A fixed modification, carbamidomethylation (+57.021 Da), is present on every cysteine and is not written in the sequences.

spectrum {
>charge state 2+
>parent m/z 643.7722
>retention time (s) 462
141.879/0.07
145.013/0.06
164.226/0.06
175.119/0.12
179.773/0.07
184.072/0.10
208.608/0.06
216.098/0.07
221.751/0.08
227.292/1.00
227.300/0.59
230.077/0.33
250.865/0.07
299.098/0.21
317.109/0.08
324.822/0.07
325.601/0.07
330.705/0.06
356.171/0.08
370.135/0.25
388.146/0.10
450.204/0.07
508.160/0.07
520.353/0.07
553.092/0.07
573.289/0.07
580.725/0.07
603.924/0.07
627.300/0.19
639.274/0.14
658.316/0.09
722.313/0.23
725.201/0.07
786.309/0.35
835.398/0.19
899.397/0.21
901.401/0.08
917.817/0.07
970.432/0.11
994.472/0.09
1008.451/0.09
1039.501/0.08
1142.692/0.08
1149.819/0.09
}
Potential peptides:
  NDSAIM[Oxidation]SM[Oxidation]ETR 99%
Monoisotopic mass: 1285.5279 Da
Error: +1.5 ppm
Intensity explained: 38%
Cleavages seen: 6 of 10
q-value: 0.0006
Source protein: Isoform 2 of Synaptopodin-2 (SYNPO2, Q9UMS6-2)
Order not fixed by the main ion series: N1-D2, S7-T10
Ion assignments: 786.309 y6, 230.077 b2, 370.135 b4-H2O, 722.313 y6-CH4SO, 299.098 b3-H2O, 899.397 y7, 835.398 y7-CH4SO, 639.274 y5, 175.119 y1, 970.432 y8, 388.146 b4, 317.109 b3, 450.204 y7^2

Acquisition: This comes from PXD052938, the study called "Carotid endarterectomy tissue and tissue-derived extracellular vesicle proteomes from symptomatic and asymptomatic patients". The sample was obtained from Homo sapiens. Protease used: trypsin. MS instrument: Orbitrap Exploris 480 | fragmentation: HCD.